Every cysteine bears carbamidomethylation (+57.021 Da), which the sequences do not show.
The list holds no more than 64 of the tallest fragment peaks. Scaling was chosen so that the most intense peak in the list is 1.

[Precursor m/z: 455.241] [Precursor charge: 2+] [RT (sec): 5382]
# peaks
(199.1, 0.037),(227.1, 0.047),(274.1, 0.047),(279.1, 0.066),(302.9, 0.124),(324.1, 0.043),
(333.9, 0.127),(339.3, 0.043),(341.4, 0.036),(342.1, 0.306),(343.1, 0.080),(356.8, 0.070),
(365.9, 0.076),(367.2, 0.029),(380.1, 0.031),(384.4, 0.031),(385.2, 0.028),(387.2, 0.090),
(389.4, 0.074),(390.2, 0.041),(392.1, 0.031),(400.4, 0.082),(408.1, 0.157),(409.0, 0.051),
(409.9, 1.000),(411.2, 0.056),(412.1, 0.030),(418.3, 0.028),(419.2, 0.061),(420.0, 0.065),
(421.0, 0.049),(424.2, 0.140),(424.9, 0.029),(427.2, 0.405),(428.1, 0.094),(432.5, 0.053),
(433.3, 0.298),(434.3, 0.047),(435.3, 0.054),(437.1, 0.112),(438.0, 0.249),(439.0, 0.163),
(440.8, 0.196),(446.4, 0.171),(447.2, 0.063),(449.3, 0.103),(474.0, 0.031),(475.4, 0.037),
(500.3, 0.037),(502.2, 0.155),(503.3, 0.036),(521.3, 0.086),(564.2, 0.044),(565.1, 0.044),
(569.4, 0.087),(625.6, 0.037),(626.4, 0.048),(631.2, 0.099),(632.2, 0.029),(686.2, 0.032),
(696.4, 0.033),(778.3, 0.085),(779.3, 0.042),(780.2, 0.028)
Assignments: 279.1 y2, 408.1 y3, 409.0 y3 isotope, 446.4 p-H2O++, 502.2 b5, 503.3 b5 isotope, 521.3 y4, 631.2 b6, 632.2 b6 isotope, 778.3 b7, 779.3 b7 isotope
Peptide candidates:
1) VAAFIEM(+15.99)L, 0.90
Mods: oxidation on M7
Molecular formula: C42H68N8O12S
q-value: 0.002
Protein match: Putative dehydratase subunit YjiM (yjiM, P39384)
Species: Escherichia coli
Measured neutral mass: 908.467 Da
Residues whose order the peaks leave open: V1-F4

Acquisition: The sample material stems from Escherichia coli. The study asks how formylation or acetylation of initiator methionines affects their oxidation and their enzymatic reduction by methionine sulfoxide reductases. These two runs appear to be in vitro assays of a formylated MobB N-terminal substrate reduced by MsrA or by MsrB. Sample conditions: method: C18 nanoLC, Orbitrap Fusion Lumos, positive mode, DDA CID. Enzyme: trypsin. Fragmentation mode: CID. The fragment scans are low resolution (about ±0.5 m/z).